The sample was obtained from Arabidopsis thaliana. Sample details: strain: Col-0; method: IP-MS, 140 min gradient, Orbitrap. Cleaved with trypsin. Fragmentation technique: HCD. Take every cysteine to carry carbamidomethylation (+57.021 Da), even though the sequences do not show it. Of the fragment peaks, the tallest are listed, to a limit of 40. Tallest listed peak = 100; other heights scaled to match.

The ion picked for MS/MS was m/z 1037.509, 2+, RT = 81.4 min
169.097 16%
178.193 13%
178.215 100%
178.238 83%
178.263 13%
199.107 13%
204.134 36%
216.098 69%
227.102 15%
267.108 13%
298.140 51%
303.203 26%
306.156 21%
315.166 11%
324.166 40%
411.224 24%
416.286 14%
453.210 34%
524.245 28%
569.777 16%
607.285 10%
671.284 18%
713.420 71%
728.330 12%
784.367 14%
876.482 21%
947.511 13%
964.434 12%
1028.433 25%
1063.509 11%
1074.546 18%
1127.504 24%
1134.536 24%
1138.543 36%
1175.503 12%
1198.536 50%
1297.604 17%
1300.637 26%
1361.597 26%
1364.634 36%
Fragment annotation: y2 (204.134), y3 (303.203), y4 (416.286), y7 (713.420), y8 (876.482), y9 (947.511), b3 (324.166), b4 (453.210), b5 (524.245), b6 (671.284), b7 (784.367), b9 (1028.433), b10 (1127.504), b11 (1198.536), b12 (1361.597), b2-H2O (169.097), b3-H2O (306.156), b6-CH4SO (607.285), b9-CH4SO (964.434), b10-CH4SO (1063.509), b11-CH4SO (1134.536), b12-CH4SO (1297.604), int(HE) (267.108), int(PAE) (298.140), int(PAEI) (411.224)
Candidate: SVHEAM[Oxidation]LEDVAYPAEIVGK (confident)
Modifications: oxidation on M6 | Molecular formula: C91H144N22O31S | Intensity explained: 57% | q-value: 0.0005 | Residues the ladder does not order: S1-H3, E8-D9, P13-E15, G18-K19